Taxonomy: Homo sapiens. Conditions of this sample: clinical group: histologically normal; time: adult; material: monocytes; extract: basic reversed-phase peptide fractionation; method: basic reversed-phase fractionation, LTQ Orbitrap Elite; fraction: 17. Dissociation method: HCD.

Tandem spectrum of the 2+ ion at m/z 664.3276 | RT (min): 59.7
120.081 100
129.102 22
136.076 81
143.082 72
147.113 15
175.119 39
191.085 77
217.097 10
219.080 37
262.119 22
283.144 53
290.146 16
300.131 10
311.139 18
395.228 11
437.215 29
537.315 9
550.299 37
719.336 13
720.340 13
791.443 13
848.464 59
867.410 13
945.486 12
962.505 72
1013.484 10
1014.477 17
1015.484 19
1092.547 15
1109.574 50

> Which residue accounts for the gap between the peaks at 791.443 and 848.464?
The residue mass of glycine (G) is 57.021, which matches the gap of 57.021.

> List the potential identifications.
1. SMFNGQLLFDR	0.99

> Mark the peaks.
imm F	120.081
y1	175.119
a2	191.085
b2	219.080
internal-FN	262.119
y2	290.146
internal-NGQ	300.131
y3	437.215
y4	550.299
y6	791.443
y7	848.464
y8-NH3	945.486
y8	962.505
y9-NH3	1092.547
y9	1109.574

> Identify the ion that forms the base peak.
The annotation at m/z 120.081 is imm F, which stands for the immonium ion of phenylalanine.